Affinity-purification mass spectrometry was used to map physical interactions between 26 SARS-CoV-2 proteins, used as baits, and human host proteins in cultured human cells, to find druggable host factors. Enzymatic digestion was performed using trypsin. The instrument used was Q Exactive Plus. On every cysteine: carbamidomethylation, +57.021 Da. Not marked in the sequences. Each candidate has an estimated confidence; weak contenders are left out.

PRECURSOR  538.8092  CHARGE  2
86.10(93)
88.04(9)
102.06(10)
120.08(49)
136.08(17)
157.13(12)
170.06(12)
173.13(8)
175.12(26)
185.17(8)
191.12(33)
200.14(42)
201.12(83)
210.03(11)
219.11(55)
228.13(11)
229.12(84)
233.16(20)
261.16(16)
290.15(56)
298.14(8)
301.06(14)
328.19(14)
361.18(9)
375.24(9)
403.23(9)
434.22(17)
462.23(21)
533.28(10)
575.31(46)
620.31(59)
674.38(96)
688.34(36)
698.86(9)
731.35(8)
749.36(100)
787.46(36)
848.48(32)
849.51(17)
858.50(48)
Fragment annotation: y(1) +R 175.12; y(3) +GE 361.18; y(4) +T 462.23; y(5) +I 575.31; y(6) +V 674.38; y(7) +I 787.46; y(8) +A 858.50; b(2) +AF 219.11; b(3) +A 290.15; b(4) +I 403.23; a(2) 191.12; a(4) 375.24; imm(L/I) 86.10; imm(E) 102.06; imm(F) 120.08
Candidate peptides:
#1 AFAIVITGER: 0.99
Mods: none
Monoisotopic mass: 1075.6026 Da
Precursor mass error: +1.2 ppm
Explained intensity: 48%
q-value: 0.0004
Observed mass: 1075.604 Da
Order not shown by the fragments: A1-F2, G8-E9